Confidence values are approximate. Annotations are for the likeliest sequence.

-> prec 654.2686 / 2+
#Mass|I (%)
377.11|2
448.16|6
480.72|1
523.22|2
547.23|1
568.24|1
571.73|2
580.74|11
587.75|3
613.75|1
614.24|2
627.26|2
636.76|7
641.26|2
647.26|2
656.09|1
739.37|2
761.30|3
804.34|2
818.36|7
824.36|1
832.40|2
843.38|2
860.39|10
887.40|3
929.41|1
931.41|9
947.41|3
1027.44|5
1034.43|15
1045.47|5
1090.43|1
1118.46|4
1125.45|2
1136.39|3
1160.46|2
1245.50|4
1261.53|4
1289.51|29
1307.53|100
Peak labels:
| m/z | ion |
|---|---|
| 1307.53 | precursor |
| 1034.43 | y9 |
| 580.74 | b11 2+ |
| 860.39 | b8 |
| 931.41 | b9 |
| 818.36 | y7 |
| 1045.47 | b10 |
| 1027.44 | b10-H2O |
| 1118.46 | y10-NH3 |
| 761.30 | b7 |
| 587.75 | y11-H2O 2+ |
| 947.41 | y8 |
| 571.73 | b11-H2O 2+ |
| 523.22 | b10 2+ |
| 1160.46 | b11 |
| 547.23 | y5 |
| 568.24 | y10 2+ |
Top hit: DGTSEDRVANDE - 99%
Theoretical neutral mass: 1306.5273 Da; Explained intensity: 69%; Protein's organism: Caenorhabditis elegans; Neutral mass: 1306.523 Da; Residues the ladder does not order: D1-G2, D6-R7

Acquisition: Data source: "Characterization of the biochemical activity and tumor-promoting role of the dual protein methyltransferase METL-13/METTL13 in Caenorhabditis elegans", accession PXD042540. The analysed material came from Caenorhabditis elegans. The study tests whether the C. elegans METTL13 ortholog METL-13 methylates elongation factor EEF-1A at the N-terminal G2 and at K55, as the human enzyme does. EEF-1A was enriched from wild-type and metl-13(tm6870) mutant worm extracts, and its methylation was measured by LC-MS/MS. Proteins were cut into peptides with Glu-C.